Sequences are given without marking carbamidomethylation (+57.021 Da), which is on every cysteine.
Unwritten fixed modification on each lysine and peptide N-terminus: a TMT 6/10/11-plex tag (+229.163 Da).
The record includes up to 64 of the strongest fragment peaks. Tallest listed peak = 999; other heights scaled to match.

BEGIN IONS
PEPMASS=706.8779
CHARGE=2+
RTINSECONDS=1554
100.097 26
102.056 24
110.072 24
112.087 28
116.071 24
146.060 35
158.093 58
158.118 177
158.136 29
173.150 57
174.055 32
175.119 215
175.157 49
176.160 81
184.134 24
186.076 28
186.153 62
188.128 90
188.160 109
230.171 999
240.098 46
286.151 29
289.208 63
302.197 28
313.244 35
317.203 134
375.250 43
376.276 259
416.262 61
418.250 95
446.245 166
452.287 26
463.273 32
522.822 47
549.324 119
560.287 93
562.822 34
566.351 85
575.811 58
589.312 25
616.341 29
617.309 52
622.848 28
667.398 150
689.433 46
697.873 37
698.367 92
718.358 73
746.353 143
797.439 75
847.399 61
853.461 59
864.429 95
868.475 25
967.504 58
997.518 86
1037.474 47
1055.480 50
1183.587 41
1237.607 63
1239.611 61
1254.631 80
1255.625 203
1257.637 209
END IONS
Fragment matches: {"y1 +K": 376.276, "y2 +W(kyn)": 566.351, "y3 +T": 667.398, "y5 +GE": 853.461, "y6 +N": 967.504, "b1 +S": 317.203, "b2 +E": 446.245, "b3 +N": 560.287, "b4 +G": 617.309, "b5 +E": 746.353, "b6 +T": 847.399, "b7 +W(kyn)": 1037.474, "y2-NH3": 549.324, "a1": 289.208, "a2": 418.250, "a4": 589.312, "a5": 718.358, "p-H2O++": 697.873, "p-NH3++": 698.367, "imm. E": 102.056, "whole tag": 230.171}
Putative IDs:
* SENGETW(kyn)K: 90%
Explained intensity: 51%
From protein: Ankyrin-3 (Ank3, G5E8K5)
Observed mass: 1411.741 Da

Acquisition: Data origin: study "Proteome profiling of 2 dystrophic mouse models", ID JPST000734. The biological material was derived from Mus musculus. Conditions of this sample: strain: C57BL/6 background; material: tibialis anterior muscle; health: mixed: healthy and Duchenne muscular dystrophy models; time: 16 weeks of age; multiplexed genotypes: wild type, mdx, mdx52 (3 mice each); fraction: IEF fraction 48. The proteins had been digested by trypsin. Precursors were fragmented using HCD; instrument: Q Exactive.